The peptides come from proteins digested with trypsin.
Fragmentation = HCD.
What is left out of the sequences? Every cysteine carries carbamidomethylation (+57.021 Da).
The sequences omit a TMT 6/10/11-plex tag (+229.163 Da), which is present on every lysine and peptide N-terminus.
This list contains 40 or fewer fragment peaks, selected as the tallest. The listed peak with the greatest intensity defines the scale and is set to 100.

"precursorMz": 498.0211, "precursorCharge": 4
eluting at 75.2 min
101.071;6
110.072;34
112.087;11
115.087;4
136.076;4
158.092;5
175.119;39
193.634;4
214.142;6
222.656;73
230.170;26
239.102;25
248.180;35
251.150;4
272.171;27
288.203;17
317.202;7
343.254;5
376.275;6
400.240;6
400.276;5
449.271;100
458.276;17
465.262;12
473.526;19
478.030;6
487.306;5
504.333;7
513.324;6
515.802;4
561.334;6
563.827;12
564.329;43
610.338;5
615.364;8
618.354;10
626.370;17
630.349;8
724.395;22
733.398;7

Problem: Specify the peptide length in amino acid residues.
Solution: 15 amino acid residues.

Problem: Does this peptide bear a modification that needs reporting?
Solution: The answer is yes: phosphorylation on S9.

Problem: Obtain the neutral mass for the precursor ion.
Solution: (m/z − 1.00728) × 4 = 1988.055 Da.

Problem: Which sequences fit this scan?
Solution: LGSQPIRAS[+79.9663]NPDLRR, 98%

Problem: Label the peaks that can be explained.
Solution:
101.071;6 [imm. Q]
110.072;34 [?]
112.087;11 [imm. R-NH3]
115.087;4 [?]
136.076;4 [?]
158.092;5 [y1-NH3]
175.119;39 [y1]
193.634;4 [?]
214.142;6 [y3-NH3++]
222.656;73 [y3++]
230.170;26 [intact tag]
239.102;25 [?]
248.180;35 [?]
251.150;4 [?]
272.171;27 [?]
288.203;17 [?]
317.202;7 [?]
343.254;5 [b1]
376.275;6 [?]
400.240;6 [?]
400.276;5 [b2]
449.271;100 [?]
458.276;17 [?]
465.262;12 [?]
473.526;19 [prec-H3PO4++++]
478.030;6 [?]
487.306;5 [b3]
504.333;7 [?]
513.324;6 [?]
515.802;4 [?]
561.334;6 [b9-H3PO4++]
563.827;12 [?]
564.329;43 [?]
610.338;5 [?]
615.364;8 [b4]
618.354;10 [b10-H3PO4++]
626.370;17 [?]
630.349;8 [?]
724.395;22 [b12-H3PO4++]
733.398;7 [?]